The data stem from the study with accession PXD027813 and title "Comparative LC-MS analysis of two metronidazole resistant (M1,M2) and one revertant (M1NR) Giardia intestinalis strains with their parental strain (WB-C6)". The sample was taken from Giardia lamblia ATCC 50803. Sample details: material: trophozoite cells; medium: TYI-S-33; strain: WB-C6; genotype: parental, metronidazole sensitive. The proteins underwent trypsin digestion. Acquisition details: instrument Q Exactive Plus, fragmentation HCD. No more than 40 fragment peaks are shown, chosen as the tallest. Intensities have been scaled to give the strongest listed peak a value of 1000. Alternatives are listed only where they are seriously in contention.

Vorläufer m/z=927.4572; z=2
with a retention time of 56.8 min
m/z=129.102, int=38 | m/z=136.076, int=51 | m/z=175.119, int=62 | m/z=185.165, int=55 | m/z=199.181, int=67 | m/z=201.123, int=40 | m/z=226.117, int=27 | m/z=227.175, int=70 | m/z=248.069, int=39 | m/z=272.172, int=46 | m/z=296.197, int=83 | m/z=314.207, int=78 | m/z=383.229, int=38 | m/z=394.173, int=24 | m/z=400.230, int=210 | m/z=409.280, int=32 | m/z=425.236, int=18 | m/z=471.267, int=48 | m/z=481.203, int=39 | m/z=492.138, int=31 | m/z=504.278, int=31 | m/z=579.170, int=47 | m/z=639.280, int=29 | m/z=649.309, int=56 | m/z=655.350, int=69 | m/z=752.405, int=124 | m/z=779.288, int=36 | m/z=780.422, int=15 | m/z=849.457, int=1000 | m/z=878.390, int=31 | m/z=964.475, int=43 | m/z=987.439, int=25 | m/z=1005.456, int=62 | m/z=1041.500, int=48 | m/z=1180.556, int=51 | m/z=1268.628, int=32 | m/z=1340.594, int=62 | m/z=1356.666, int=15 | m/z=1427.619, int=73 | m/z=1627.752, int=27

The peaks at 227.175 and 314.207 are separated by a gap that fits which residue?
Between the peaks lies a gap of 87.032, matching serine (S), for which the residue mass is 87.032.

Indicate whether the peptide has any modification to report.
Yes, the following: carbamidomethylation on C6.

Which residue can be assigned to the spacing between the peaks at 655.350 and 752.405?
Between the peaks lies a gap of 97.055, matching proline (P), for which the residue mass is 97.053.

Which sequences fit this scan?
LLSLSC[+57.0215]SEDPPPSAPQR, confident

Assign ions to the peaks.
849.457 [y8], 400.230 [y3], 752.405 [y7], 296.197 [b3-H2O], 314.207 [b3], 1427.619 [y13], 227.175 [b2], 655.350 [y6], 199.181 [a2], 175.119 [y1], 1340.594 [y12], 1005.456 [b9], 1180.556 [y11], 471.267 [y4], 964.475 [y9], 201.123 [internal-LS], 248.069 [internal-SC[+57.0215]], 409.280 [b4-H2O], 492.138 [internal-C[+57.0215]SED], 226.117 [internal-PQ], 987.439 [b9-H2O], 425.236 [y8 2+]

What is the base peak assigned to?
The signal at m/z 849.457 corresponds to y8, namely the last 8 residues (PPPSAPQR), charge 1+.

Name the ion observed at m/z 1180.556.
m/z 1180.556 is y11: the last 11 residues (SEDPPPSAPQR), charge 1+.

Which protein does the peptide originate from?
CTP synthase (GL50803_004507, A8B3M2, Giardia intestinalis), residues 181 to 197.